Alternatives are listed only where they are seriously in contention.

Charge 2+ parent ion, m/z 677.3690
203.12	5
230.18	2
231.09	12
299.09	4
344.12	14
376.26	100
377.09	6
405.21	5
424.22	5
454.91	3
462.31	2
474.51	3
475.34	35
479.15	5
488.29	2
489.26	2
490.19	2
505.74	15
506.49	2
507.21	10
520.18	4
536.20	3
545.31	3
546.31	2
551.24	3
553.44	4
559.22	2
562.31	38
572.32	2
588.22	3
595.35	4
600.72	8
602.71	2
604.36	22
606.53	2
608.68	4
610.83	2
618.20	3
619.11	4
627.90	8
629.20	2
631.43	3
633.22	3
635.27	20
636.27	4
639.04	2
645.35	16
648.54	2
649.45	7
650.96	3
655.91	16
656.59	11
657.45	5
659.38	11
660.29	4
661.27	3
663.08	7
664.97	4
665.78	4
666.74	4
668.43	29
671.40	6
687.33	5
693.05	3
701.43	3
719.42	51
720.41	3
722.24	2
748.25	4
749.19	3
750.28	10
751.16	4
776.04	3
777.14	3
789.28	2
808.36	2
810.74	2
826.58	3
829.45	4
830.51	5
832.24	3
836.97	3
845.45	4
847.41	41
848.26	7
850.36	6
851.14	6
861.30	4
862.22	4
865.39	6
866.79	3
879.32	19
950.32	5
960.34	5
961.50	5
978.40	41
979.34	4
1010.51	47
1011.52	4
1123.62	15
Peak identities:
| m/z | ion |
|---|---|
| 376.26 | y1 |
| 475.34 | y2 |
| 604.36 | y3 |
| 719.42 | y4 |
| 847.41 | y5 |
| 1010.51 | y6 |
| 505.74 | y6++ |
| 1123.62 | y7 |
| 562.31 | y7++ |
| 231.09 | b2 |
| 344.12 | b3 |
| 507.21 | b4 |
| 635.27 | b5 |
| 750.28 | b6 |
| 879.32 | b7 |
| 978.40 | b8 |
| 701.43 | y4-H2O |
| 829.45 | y5-H2O |
| 861.30 | b7-H2O |
| 960.34 | b8-H2O |
| 203.12 | a2 |
| 668.43 | parent-H2O++ |
| 377.09 | y1 isotope |
| 636.27 | b5 isotope |
| 720.41 | y4 isotope |
| 751.16 | b6 isotope |
| 848.26 | y5 isotope |
| 979.34 | b8 isotope |
| 1011.52 | y6 isotope |
ID: VMIYQDEVK[TMT6plex], probability 0.99
Mods: a TMT 6/10/11-plex tag on K9
Molecular formula: C58[13C]4H101N12[15N]O18S
Theoretical neutral mass: 1352.7213 Da
Precursor error: +1.6 ppm
Bond coverage: 7 of 8
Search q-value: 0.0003
Protein match: Caveolae-associated protein 1 (CAVIN1, Q6NZI2)
Protein positions: 153-161
Taxon: Homo sapiens
Residues whose order the peaks leave open: V1-M2

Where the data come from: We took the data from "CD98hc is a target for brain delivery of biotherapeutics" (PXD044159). The sample derives from Homo sapiens. Cleaved with trypsin. Which instrument and fragmentation? Orbitrap Fusion and CID. Expect fragment mass errors of up to 0.5 m/z.